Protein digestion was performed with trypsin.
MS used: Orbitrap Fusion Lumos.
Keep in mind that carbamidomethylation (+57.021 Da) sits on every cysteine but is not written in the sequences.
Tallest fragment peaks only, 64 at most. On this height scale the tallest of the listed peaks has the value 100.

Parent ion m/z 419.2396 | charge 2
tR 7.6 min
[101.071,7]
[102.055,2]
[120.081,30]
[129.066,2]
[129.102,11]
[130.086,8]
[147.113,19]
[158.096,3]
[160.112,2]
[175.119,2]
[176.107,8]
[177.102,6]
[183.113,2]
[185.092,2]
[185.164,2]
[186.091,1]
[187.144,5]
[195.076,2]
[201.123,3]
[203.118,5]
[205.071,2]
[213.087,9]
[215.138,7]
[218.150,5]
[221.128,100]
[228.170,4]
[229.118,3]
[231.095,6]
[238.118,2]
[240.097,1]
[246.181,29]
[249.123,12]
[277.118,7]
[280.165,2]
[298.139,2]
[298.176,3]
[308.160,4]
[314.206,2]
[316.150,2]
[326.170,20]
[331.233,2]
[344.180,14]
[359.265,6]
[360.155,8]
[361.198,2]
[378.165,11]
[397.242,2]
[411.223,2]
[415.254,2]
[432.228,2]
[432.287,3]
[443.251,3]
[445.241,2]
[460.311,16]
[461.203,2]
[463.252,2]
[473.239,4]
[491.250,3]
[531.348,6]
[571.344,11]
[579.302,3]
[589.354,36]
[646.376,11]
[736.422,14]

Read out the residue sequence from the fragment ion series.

The uncharged mass of the precursor at m/z 419.2396 (2+) is 836.465 Da.

The y-ion series, read from the C-terminus, with a start of 19.018 (water plus a proton):
y1 147.113: +128.095 = K
y2 246.181: +99.068 = V
y3 359.265: +113.084 = L/I
y4 460.311: +101.046 = T
y5 589.354: +129.043 = E
y6 736.422: +147.068 = F
Going from the last y ion to the whole peptide (MH+): 101.05 = T

b series, read from the N-terminus, starting from a proton (1.007):
b2 249.123: +248.116 = maybe F + T; order not shown
b3 378.165: +129.042 = E

We match the spectrum to TFETIVK, calculated mass 836.464 Da. The mass differences alone cannot distinguish L from I.

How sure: almost certain, 99%
Fragment matches: y1 +K at 147.113, y2 +V at 246.181, y3 +I at 359.265, y4 +T at 460.311, y5 +E at 589.354, y6 +F at 736.422, b2 +TF at 249.123, b3 +E at 378.165, y1-H2O at 129.102, y1-NH3 at 130.086, y2-H2O at 228.170, y5-H2O at 571.344, b3-H2O at 360.155, b4-H2O at 461.203, a2 at 221.128, internal-TI-CO at 187.144, internal-ET-H2O at 213.087, internal-TI at 215.138, internal-ET at 231.095, internal-FE at 277.118, internal-TIV at 314.206, internal-ETI-H2O at 326.170, internal-ETI at 344.180, internal-ETIV at 443.251, internal-FETI at 491.250, imm(E) at 102.055, imm(F) at 120.081